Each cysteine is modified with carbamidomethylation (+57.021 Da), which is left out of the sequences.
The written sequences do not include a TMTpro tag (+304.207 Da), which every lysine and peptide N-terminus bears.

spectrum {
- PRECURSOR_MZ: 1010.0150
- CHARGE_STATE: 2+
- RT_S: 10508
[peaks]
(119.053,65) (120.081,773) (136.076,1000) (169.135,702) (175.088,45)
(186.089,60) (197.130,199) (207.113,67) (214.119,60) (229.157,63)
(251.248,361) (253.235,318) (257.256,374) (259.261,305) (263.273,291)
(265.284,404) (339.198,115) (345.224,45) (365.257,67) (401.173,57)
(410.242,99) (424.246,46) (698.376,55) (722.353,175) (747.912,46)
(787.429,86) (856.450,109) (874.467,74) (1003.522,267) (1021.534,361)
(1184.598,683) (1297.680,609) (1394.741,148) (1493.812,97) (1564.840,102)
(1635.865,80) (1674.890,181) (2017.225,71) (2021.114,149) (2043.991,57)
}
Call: TAFYSFYLPVAAAMY (99%)
Elemental formula: C93[13C]7H140N16[15N]2O24S
Calculated mass: 2018.0184 Da
Error: -1.5 ppm
Share of listed intensity explained: 63%
Bond coverage: 9 of 14
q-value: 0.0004
Specificity: one end was not made by the enzyme
Order not shown by the fragments: T1-Y4, A13-Y15
Assignments: Imm-F at 120.081 | Imm-Y at 136.076 | internal PV-CO at 169.135 | internal PV at 197.130 | internal AAA at 214.119 | internal PVAAA at 410.242 | y7 at 722.353 | b4 at 787.429 | b5-H2O at 856.450 | b5 at 874.467 | b6-H2O at 1003.522 | b6 at 1021.534 | b7 at 1184.598 | b8 at 1297.680 | b9 at 1394.741 | b10 at 1493.812 | b11 at 1564.840 | b12 at 1635.865

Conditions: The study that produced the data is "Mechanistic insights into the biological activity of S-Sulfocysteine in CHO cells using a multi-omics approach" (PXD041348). Biological source: Cricetulus griseus. Experimental condition: run type: fraction series; strain: CHO-K1 GS; material: cells; extract: tryptic peptides, high pH reversed-phase fraction; fraction: fraction 4. Digestion: trypsin. Which instrument? timsTOF Pro.